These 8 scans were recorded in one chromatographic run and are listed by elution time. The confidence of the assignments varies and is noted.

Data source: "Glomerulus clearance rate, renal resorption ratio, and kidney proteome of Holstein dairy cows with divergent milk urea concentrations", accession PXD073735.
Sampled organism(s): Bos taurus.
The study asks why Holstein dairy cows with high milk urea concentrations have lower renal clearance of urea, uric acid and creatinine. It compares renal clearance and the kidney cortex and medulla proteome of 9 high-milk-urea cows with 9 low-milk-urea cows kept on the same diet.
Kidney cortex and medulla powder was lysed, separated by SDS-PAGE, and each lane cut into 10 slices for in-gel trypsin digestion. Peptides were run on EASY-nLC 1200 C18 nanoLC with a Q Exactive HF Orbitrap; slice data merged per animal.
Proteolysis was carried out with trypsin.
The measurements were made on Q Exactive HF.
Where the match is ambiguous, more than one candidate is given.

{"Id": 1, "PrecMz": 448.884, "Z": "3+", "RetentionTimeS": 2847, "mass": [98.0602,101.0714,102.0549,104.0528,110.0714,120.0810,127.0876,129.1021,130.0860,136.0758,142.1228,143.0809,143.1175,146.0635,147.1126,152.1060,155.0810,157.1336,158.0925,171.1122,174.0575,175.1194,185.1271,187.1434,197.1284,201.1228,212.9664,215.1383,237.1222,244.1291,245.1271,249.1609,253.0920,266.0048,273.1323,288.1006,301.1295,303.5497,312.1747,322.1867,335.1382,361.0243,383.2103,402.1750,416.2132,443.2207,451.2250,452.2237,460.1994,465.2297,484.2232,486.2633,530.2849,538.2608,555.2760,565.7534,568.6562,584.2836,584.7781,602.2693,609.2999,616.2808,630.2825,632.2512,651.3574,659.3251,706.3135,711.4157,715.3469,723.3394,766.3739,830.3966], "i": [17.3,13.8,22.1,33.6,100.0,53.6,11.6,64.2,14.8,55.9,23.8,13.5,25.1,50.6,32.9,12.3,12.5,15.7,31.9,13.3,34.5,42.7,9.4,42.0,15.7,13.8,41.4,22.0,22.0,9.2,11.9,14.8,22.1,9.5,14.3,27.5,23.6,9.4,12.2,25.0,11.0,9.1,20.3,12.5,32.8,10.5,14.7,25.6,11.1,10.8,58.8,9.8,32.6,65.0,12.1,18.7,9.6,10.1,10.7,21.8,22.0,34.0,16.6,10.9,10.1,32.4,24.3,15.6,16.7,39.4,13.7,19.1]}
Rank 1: LTYHDIGM[Oxidation]NHK
Assignment confidence: 0.95
Next best: nothing close
Backbone bonds with an ion: 8 of 10
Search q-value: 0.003
Protein's organism: Bos taurus
Termini: one end was not made by the enzyme
Fragment annotation: imm. M at 104.0528, imm. H at 110.0714, y1-H2O at 129.1021, y1-NH3 at 130.0860, imm. Y at 136.0758, y1 at 147.1126, a2 at 187.1434, b2-H2O at 197.1284, b2 at 215.1383, y4^2 at 273.1323, int TYH at 402.1750, y8-CH4SO^2 at 452.2237, y8^2 at 484.2232, y9^2 at 565.7534, y5 at 602.2693, y10^2 at 616.2808, b5 at 630.2825, y6-CH4SO at 651.3574, y6 at 715.3469, y7 at 830.3966

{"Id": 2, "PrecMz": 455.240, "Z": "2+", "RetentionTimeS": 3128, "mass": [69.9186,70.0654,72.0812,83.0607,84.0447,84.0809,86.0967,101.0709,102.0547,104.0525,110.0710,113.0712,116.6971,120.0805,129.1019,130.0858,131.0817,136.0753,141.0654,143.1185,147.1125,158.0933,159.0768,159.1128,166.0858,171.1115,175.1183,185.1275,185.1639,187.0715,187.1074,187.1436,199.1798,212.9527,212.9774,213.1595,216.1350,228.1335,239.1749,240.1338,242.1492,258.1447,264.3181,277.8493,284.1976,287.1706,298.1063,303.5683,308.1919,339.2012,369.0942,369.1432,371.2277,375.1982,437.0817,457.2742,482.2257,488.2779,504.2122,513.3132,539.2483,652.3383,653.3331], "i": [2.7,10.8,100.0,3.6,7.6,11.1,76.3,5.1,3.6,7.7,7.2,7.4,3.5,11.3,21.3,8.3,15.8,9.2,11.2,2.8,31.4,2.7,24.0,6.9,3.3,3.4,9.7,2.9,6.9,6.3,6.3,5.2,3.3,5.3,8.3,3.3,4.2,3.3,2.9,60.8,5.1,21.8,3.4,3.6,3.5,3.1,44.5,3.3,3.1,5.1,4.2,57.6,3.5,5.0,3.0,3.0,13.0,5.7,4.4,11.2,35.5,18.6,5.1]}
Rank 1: ASVLGLAC[Trioxidation]K
Assignment confidence: 0.90
Next best: nothing close
Backbone bonds with an ion: 7 of 8
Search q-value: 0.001
Protein's organism: Bos taurus
Fragment annotation: imm. V at 72.0812, imm. K-NH3 at 84.0809, imm. L/I at 86.0967, y1-H2O at 129.1019, y1-NH3 at 130.0858, a2 at 131.0817, b2-H2O at 141.0654, int LG-CO at 143.1185, y1 at 147.1125, b2 at 159.0768, int SV-CO at 159.1128, int LG at 171.1115, int LA at 185.1275, int VL-CO at 185.1639, int SV at 187.1074, int VL at 213.1595, b3-H2O at 240.1338, int GLA at 242.1492, b3 at 258.1447, int LGL at 284.1976, y2 at 298.1063, y3 at 369.1432, b4 at 371.2277, y4 at 482.2257, y5 at 539.2483, y6 at 652.3383

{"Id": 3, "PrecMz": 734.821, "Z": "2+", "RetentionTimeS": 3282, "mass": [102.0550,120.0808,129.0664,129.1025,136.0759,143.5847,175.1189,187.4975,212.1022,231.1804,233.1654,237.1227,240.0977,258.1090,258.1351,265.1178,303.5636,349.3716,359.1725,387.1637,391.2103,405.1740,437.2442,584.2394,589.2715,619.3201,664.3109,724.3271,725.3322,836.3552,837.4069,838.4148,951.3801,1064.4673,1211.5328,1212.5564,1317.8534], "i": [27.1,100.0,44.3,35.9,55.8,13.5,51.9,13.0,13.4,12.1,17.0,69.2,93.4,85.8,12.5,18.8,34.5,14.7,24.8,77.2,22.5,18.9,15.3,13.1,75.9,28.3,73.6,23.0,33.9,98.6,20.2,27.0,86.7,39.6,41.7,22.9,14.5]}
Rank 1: EQFLDGDGW[Oxidation]TER
Assignment confidence: 0.70
Next best: something unlisted, probability 0.30
Fragment annotation: a1 at 102.0550, imm. F at 120.0808, y1 at 175.1189, b2-H2O at 240.0977, b2 at 258.1090, b3-H2O at 387.1637, b3 at 405.1740, y4-H2O at 589.2715, y5 at 664.3109, y7 at 836.3552, y8 at 951.3801, y9 at 1064.4673, y10 at 1211.5328

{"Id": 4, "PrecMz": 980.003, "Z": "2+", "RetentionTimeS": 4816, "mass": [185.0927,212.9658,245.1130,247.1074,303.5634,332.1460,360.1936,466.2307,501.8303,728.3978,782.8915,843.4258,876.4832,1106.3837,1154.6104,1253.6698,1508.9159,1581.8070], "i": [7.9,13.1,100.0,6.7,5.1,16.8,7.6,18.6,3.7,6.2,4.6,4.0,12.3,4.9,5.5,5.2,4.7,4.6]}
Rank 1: YTLPPGVDPTLVSSSLSPE
Assignment confidence: 0.90
Next best: nothing close
Backbone bonds with an ion: 7 of 18
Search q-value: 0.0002
Protein's organism: Bos taurus
Termini: one end was not made by the enzyme
Fragment annotation: int SP at 185.0927, y2 at 245.1130, b2-H2O at 247.1074, y3 at 332.1460, b3-H2O at 360.1936, int PPGVD at 466.2307, b7 at 728.3978, b8 at 843.4258, b11 at 1154.6104, b12 at 1253.6698, y16 at 1581.8070

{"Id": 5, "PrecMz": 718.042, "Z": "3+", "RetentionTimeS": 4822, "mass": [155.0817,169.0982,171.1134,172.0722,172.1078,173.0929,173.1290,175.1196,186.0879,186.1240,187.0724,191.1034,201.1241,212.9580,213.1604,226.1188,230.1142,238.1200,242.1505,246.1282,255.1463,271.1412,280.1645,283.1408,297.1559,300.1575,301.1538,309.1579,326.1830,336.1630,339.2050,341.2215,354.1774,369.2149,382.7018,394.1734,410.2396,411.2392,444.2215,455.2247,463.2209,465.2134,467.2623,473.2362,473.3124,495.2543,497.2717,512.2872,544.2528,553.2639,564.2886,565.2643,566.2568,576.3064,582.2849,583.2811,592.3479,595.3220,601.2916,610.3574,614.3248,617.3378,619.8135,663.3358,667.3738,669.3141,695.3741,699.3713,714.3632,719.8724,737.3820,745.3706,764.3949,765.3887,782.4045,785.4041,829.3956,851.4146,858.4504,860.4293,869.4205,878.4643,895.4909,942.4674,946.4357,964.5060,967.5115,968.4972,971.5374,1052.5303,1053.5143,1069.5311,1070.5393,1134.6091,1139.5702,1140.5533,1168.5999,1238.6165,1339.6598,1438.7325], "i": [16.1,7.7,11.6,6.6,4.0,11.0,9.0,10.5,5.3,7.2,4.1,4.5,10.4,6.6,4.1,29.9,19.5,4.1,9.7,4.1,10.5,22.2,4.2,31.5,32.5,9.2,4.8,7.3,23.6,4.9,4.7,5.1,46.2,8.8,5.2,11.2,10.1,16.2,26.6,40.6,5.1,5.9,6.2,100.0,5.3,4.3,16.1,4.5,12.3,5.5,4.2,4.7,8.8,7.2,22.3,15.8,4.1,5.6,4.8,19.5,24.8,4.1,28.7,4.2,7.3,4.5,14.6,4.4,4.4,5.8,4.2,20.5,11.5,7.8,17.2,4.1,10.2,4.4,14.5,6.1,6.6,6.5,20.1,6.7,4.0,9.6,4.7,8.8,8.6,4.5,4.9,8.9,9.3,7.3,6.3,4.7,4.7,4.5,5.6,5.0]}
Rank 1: LSPAQLGDIC[Propionamide]VGNVLQPGAGAT
Assignment confidence: 0.99
Next best: nothing close
Backbone bonds with an ion: 14 of 21
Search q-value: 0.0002
Protein's organism: Bos taurus
Termini: one end was not made by the enzyme
Fragment annotation: y2-H2O at 173.0929, a2 at 173.1290, int GAG at 186.0879, y2 at 191.1034, b2 at 201.1241, int PGA at 226.1188, y3-H2O at 230.1142, int VGN at 271.1412, b3-H2O at 280.1645, int QPG at 283.1408, int PAQ at 297.1559, y4-H2O at 301.1538, int LQP at 339.2050, int QPGA at 354.1774, b4 at 369.2149, int PAQL at 410.2396, y6-H2O at 455.2247, int PAQLG at 467.2623, y6 at 473.2362, b5 at 497.2717, int PAQLGD at 582.2849, y7-H2O at 583.2811, b6-H2O at 592.3479, y7 at 601.2916, b6 at 610.3574, b7 at 667.3738, b8-H2O at 764.3949, b8-NH3 at 765.3887, b8 at 782.4045, b9-NH3 at 878.4643, b9 at 895.4909, b10 at 1069.5311, b10 iso1 at 1070.5393, b11 at 1168.5999, b13 at 1339.6598, b14 at 1438.7325

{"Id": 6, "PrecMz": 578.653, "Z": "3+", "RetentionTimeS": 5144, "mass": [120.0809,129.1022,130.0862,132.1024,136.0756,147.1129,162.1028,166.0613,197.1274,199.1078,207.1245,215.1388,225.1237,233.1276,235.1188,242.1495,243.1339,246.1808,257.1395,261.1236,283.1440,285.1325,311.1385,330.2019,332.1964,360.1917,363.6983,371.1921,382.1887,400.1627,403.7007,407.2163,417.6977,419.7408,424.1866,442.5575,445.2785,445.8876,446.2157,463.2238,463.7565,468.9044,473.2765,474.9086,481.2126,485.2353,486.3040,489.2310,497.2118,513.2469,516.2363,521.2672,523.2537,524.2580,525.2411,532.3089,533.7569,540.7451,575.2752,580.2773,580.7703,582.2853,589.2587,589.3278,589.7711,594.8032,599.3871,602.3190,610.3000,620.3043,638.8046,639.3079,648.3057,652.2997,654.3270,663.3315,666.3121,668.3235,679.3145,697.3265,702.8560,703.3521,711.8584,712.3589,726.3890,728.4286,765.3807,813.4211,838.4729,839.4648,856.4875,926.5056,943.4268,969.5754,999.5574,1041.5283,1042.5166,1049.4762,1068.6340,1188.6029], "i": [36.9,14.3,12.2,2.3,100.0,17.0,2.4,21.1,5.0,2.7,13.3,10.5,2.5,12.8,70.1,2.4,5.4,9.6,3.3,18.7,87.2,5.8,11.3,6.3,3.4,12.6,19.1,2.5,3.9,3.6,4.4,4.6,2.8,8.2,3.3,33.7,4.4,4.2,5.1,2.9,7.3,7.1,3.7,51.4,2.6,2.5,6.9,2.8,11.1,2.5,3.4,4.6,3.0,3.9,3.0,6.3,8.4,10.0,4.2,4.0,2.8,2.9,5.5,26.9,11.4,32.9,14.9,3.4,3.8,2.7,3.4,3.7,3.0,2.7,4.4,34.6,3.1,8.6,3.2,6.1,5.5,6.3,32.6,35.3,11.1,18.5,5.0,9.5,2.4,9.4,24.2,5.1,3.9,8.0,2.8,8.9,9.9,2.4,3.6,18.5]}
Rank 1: EIYPYVIQELRPTL
Assignment confidence: 0.99
Next best: nothing close
Backbone bonds with an ion: 9 of 13
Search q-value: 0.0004
Protein's organism: Bos taurus
Termini: one end was not made by the enzyme
Fragment annotation: y1 at 132.1024, imm. Y at 136.0756, a2 at 215.1388, b2-H2O at 225.1237, b2 at 243.1339, y3 at 330.2019, int PYV at 360.1917, int IQE at 371.1921, y7-H2O^2 at 419.7408, int YPY at 424.1866, int PYVI at 473.2765, b4-H2O at 485.2353, y4 at 486.3040, int YPYV at 523.2537, y5 at 599.3871, b5-H2O at 648.3057, b5 at 666.3121, y6 at 728.4286, b6 at 765.3807, y7-H2O at 838.4729, y7-NH3 at 839.4648, y7 at 856.4875, y8 at 969.5754, y9 at 1068.6340

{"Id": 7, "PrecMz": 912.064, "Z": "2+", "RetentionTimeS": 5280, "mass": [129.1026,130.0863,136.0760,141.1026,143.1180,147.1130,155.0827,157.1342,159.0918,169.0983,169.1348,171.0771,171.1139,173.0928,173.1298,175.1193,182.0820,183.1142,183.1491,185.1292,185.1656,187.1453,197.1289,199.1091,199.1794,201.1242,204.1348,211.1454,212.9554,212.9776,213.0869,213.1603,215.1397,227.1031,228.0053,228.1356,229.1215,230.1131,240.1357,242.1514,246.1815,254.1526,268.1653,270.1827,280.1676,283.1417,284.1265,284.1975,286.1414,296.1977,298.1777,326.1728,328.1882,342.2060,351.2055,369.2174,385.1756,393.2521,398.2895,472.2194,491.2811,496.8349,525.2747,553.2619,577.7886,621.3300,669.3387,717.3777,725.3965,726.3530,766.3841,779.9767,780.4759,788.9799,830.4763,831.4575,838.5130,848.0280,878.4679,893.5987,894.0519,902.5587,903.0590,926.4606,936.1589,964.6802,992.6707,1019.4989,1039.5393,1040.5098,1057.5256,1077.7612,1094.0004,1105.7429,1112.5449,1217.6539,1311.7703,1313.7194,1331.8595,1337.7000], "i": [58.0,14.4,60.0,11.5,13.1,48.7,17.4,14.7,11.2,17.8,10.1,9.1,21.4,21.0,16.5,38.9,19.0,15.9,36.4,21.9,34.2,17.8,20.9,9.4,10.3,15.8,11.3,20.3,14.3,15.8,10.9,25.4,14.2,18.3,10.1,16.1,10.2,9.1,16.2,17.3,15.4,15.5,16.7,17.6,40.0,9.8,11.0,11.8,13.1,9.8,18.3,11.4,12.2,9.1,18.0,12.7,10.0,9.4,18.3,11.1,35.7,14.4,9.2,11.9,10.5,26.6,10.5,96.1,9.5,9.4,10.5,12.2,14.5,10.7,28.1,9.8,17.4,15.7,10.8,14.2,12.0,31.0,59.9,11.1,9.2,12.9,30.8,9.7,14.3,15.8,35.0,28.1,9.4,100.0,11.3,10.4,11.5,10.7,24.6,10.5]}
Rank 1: KLRIPATIVLPEGTSVK at M+1
Assignment confidence: 0.99
Next best: nothing close
Backbone bonds with an ion: 8 of 16
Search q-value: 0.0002
Protein's organism: Bos taurus
Fragment annotation: y1-H2O at 129.1026, y1-NH3 at 130.0863, y1 at 147.1130, y2 at 246.1815, int PEG at 284.1265, int PEGT at 385.1756, b3 at 398.2895, y5 at 491.2811, b9^2 at 496.8349, y7 at 717.3777, b15-H2O^2 at 779.9767, b15-NH3^2 at 780.4759, b15^2 at 788.9799, y8 at 830.4763, b16^2 at 838.5130, b8 at 893.5987, p-H2O^2 at 902.5587, p-NH3^2 at 903.0590, b9 at 992.6707, a10 at 1077.7612, b10 at 1105.7429, y13 at 1311.7703, b12 at 1331.8595

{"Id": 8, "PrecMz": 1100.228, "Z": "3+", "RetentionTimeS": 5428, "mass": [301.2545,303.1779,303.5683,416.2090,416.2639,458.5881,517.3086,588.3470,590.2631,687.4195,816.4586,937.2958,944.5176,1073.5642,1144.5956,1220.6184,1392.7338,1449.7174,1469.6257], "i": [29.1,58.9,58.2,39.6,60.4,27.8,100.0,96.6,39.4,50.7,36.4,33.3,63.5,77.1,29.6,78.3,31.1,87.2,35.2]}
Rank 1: LASTESILQEATSSMSLVTQFEQEVATLQR at M+1
Assignment confidence: 0.90
Next best: nothing close
Backbone bonds with an ion: 10 of 29
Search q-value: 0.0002
Protein's organism: Bos taurus
Fragment annotation: y2 at 303.1779, y3 at 416.2639, y4 at 517.3086, y5 at 588.3470, y6 at 687.4195, y7 at 816.4586, y8 at 944.5176, y9 at 1073.5642, y10 at 1220.6184, y12 at 1449.7174